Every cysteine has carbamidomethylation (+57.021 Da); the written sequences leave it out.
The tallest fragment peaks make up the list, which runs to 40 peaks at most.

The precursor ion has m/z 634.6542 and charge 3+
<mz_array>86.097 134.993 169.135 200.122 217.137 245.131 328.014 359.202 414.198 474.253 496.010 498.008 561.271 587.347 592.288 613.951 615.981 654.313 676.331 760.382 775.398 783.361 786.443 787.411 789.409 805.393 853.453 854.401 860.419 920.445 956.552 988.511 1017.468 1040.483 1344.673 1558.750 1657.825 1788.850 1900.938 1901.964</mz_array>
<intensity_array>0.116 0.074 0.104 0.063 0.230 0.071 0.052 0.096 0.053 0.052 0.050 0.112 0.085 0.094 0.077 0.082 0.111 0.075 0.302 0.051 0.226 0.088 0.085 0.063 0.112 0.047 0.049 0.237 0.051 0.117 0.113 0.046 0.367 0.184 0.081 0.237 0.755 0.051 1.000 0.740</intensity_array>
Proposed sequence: LMVDVAQKPDMLSDPSR 99%
Elemental formula: C80H136N22O27S2
Mass error: +1.1 ppm
Backbone bonds with an ion: 8 of 16
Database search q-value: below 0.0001
Precursor neutral mass: 1900.941 Da
Assigned peaks:
- 86.097: imm L/I
- 217.137: a2
- 245.131: b2
- 359.202: y3
- 414.198: DVAQ internal
- 561.271: y5
- 805.393: y7
- 1017.468: y9
- 1344.673: y12
- 1558.750: y14
- 1657.825: y15
- 1788.850: y16

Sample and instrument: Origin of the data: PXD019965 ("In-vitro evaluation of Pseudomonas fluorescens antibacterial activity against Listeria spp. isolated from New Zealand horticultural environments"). The specimen is from Pseudomonas fluorescens. The protease used was trypsin. MS used: TripleTOF 6600.